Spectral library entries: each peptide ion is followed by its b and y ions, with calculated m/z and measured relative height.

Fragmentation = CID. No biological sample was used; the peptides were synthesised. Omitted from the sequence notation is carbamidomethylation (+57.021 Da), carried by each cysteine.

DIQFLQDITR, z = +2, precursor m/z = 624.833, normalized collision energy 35
229.118 / 11 (b2)
276.167 / 30 (y2)
357.177 / 31 (b3)
373.214 / 2 (y6^2)
389.251 / 15 (y3)
504.278 / 82 (y4)
510.777 / 100 (y8^2)
567.319 / 4 (y9^2)
617.329 / 23 (b5)
632.336 / 50 (y5)
745.388 / 67 (b6)
860.415 / 7 (b7)
892.489 / 78 (y7)
973.499 / 22 (b8)
1020.547 / 16 (y8)
1074.547 / 10 (b9)

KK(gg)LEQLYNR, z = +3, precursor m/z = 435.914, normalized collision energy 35
175.119 / 2 (y1)
226.616 / 6 (y3^2)
242.666 / 2 (b3^2)
283.158 / 11 (y4^2)
289.162 / 18 (y2)
307.187 / 10 (b4^2)
347.188 / 10 (y5^2)
371.240 / 62 (b2)
411.709 / 26 (y6^2)
427.758 / 62 (b6^2)
452.225 / 100 (y3)
484.324 / 8 (b3)
509.290 / 15 (b7^2)
565.309 / 50 (y4)
566.311 / 15 (b8^2)
589.320 / 3 (y8^2)
613.367 / 13 (b4)
693.368 / 6 (y5)
741.425 / 10 (b5)
854.509 / 2 (b6)

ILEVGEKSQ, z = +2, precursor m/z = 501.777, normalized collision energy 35
227.175 / 44 (b2)
234.108 / 3 (y2)
274.637 / 1 (y5^2)
356.218 / 36 (b3)
362.203 / 11 (y3)
385.226 / 2 (b7^2)
388.693 / 6 (y7^2)
428.742 / 5 (b8^2)
445.235 / 5 (y8^2)
455.286 / 32 (b4)
491.246 / 9 (y4)
512.308 / 3 (b5)
548.267 / 100 (y5)
641.350 / 6 (b6)
647.336 / 60 (y6)
769.445 / 5 (b7)
776.378 / 91 (y7)
856.477 / 12 (b8)
889.463 / 6 (y8)

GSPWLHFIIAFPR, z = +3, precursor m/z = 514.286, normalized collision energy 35
302.184 / 14 (y5^2)
419.240 / 27 (y3)
428.193 / 5 (b4)
469.748 / 68 (b8^2)
490.277 / 41 (y4)
500.790 / 9 (y8^2)
526.290 / 27 (b9^2)
557.332 / 18 (y9^2)
561.808 / 36 (b10^2)
603.361 / 45 (y5)
635.343 / 5 (b11^2)
650.372 / 18 (y10^2)
698.898 / 100 (y11^2)
938.488 / 9 (b8)

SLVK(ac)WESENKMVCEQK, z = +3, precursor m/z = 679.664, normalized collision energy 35
201.123 / 3 (b2)
282.626 / 1 (y4^2)
300.192 / 4 (b3)
461.728 / 1 (y7^2)
470.297 / 8 (b4)
518.749 / 4 (y8^2)
558.272 / 2 (b9^2)
564.245 / 6 (y4)
583.271 / 3 (y9^2)
622.320 / 3 (b10^2)
626.787 / 7 (y10^2)
656.377 / 4 (b5)
663.313 / 6 (y5)
687.840 / 1 (b11^2)
691.308 / 10 (y11^2)
737.374 / 3 (b12^2)
784.348 / 68 (y12^2)
785.419 / 14 (b6)
794.354 / 5 (y6)
817.389 / 1 (b13^2)
869.400 / 86 (y13^2)
872.451 / 2 (b7)
918.935 / 100 (y14^2)
1115.537 / 1 (b9)

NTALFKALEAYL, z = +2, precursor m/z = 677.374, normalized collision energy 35
216.098 / 3 (b2)
287.135 / 13 (b3)
295.165 / 24 (y2)
366.202 / 3 (y3)
400.219 / 9 (b4)
477.768 / 5 (y8^2)
495.245 / 32 (y4)
530.295 / 47 (b10^2)
534.310 / 2 (y9^2)
547.287 / 7 (b5)
569.829 / 4 (y10^2)
608.329 / 2 (y5)
611.827 / 100 (b11^2)
620.353 / 7 (y11^2)
746.420 / 2 (b7)
807.461 / 8 (y7)
859.504 / 59 (b8)
954.529 / 16 (y8)
988.546 / 29 (b9)
1059.583 / 56 (b10)
1067.614 / 10 (y9)
1222.647 / 3 (b11)

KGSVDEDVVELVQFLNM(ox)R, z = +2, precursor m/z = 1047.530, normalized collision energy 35
372.224 / 12 (b4)
436.197 / 12 (y3)
487.251 / 38 (b5)
549.281 / 12 (y4)
616.294 / 25 (b6)
632.840 / 38 (y10^2)
696.350 / 50 (y5)
731.321 / 75 (b7)
824.408 / 100 (y6)
830.389 / 50 (b8)
911.456 / 12 (y15^2)
923.477 / 75 (y7)
929.457 / 75 (b9)
1036.561 / 62 (y8)
1058.500 / 25 (b10)
1165.603 / 100 (y9)
1171.584 / 62 (b11)
1264.672 / 88 (y10)
1270.652 / 100 (b12)
1363.740 / 75 (y11)
1398.711 / 50 (b13)
1478.767 / 38 (y12)
1545.780 / 25 (b14)
1607.810 / 50 (y13)
1658.864 / 38 (b15)
1722.837 / 25 (y14)

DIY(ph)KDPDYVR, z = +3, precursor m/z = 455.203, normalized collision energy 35
175.119 / 2 (y1)
229.118 / 25 (b2)
274.187 / 4 (y2)
325.169 / 16 (y5^2)
358.139 / 2 (b5^2)
382.682 / 5 (y6^2)
406.665 / 26 (b6^2)
437.251 / 21 (y3)
446.730 / 10 (y7^2)
464.178 / 2 (b7^2)
545.710 / 1 (b8^2)
552.278 / 5 (y4)
568.245 / 100 (y8^2)
624.787 / 1 (y9^2)
649.330 / 7 (y5)
715.270 / 4 (b5)
764.357 / 1 (y6)

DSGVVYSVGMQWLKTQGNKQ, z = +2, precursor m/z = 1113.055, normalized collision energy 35
359.156 / 5 (b4)
389.214 / 2 (y3)
446.236 / 9 (y4)
458.225 / 9 (b5)
574.294 / 4 (y5)
615.833 / 4 (y10^2)
621.288 / 11 (b6)
675.342 / 31 (y6)
681.353 / 1 (y11^2)
708.320 / 6 (b7)
709.864 / 3 (y12^2)
759.398 / 4 (y13^2)
775.887 / 1 (b14^2)
802.914 / 9 (y14^2)
803.437 / 53 (y7)
807.388 / 7 (b8)
864.410 / 5 (b9)
884.446 / 36 (y15^2)
916.521 / 30 (y8)
918.951 / 3 (b17^2)
933.980 / 36 (y16^2)
975.973 / 3 (b18^2)
983.514 / 4 (y17^2)
995.450 / 6 (b10)
1012.025 / 17 (y18^2)
1040.020 / 9 (b19^2)
1055.541 / 100 (y19^2)
1102.600 / 12 (y9)
1123.509 / 3 (b11)
1230.659 / 17 (y10)
1309.588 / 13 (b12)
1361.699 / 15 (y11)
1418.721 / 82 (y12)
1422.672 / 18 (b13)
1517.789 / 20 (y13)
1550.767 / 4 (b14)
1604.821 / 31 (y14)
1651.815 / 9 (b15)
1767.885 / 19 (y15)
1779.873 / 11 (b16)
1836.895 / 3 (b17)
1866.953 / 5 (y16)
1950.938 / 4 (b18)

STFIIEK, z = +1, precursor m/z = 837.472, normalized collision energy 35
276.155 / 11 (y2)
336.155 / 42 (b3)
389.239 / 55 (y3)
449.239 / 100 (b4)
502.324 / 22 (y4)
562.324 / 35 (b5)
649.392 / 24 (y5)
691.366 / 24 (b6)
750.440 / 4 (y6)

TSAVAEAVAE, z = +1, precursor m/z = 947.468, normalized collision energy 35
430.230 / 3 (b5)
518.246 / 3 (y5)
559.272 / 7 (b6)
589.283 / 3 (y6)
630.309 / 32 (b7)
688.351 / 2 (y7)
729.378 / 100 (b8)
759.388 / 2 (y8)
800.415 / 70 (b9)

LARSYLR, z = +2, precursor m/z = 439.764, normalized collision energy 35
175.119 / 57 (y1)
185.128 / 9 (b2)
288.203 / 7 (y2)
296.166 / 3 (b5^2)
341.230 / 15 (b3)
347.703 / 13 (y5^2)
352.708 / 2 (b6^2)
383.222 / 13 (y6^2)
428.262 / 5 (b4)
451.266 / 11 (y3)
538.298 / 66 (y4)
591.325 / 33 (b5)
694.399 / 1 (y5)
704.409 / 100 (b6)